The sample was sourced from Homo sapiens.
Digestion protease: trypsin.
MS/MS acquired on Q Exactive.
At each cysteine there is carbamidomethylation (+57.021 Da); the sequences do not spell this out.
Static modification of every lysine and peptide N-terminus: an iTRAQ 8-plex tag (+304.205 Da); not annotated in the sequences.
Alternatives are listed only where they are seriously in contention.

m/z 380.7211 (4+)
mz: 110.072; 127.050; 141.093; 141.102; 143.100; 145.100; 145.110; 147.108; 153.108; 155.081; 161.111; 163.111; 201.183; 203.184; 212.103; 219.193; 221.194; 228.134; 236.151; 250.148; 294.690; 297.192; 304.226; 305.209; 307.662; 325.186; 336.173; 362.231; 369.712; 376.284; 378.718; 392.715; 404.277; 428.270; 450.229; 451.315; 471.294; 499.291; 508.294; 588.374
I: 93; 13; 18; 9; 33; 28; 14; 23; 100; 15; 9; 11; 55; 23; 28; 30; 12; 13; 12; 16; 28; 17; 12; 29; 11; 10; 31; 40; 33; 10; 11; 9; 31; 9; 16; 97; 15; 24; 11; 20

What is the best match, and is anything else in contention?
1. GHN(deam)GLDGLK [99%]

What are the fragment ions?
{"y1": 451.315, "imm H": 110.072, "b1": 362.231, "b4²⁺": 336.173, "cleaved tag": 305.209, "b2": 499.291, "b6²⁺": 450.229, "b2²⁺": 250.148, "a2": 471.294, "b3²⁺": 307.662, "b5²⁺": 392.715}

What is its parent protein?
Collagen alpha-2(I) chain (COL1A2, P08123), residues 181 to 189.

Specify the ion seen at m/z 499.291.
m/z 499.291 is identified as b2, representing the first 2 residues (GH), charge 1+.